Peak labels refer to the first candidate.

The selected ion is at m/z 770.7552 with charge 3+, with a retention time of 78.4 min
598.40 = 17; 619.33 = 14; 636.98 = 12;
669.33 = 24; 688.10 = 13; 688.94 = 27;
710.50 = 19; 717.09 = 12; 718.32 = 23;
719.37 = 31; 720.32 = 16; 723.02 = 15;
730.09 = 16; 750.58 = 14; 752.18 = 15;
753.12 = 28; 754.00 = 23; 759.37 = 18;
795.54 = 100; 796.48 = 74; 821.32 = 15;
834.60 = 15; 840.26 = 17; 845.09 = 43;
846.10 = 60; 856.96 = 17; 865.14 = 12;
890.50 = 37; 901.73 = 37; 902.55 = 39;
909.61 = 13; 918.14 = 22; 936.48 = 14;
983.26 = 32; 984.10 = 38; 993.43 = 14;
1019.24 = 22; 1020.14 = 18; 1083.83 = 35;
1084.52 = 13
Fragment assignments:
mz,ion
598.40,y6
669.33,y7
936.48,y10
993.43,y11
840.26,y18^2
918.14,y20^2
688.10,b15^2
821.32,b18^2
856.96,b19^2
750.58,y8-H2O
Possible identities:
1) SFAAVGVDPAVM[+15.9949]GVGPAVAIPAAVK (90%)
Monoisotopic mass: 2309.2453 Da
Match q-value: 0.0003
Neutral mass: 2309.244 Da
Order taken from the database: S1-V5, G6-V7, D8-V14, P16-V18, I20-K25

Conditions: Protease: trypsin. Dissociation method: CID. Fragment tolerance: 0.5 m/z.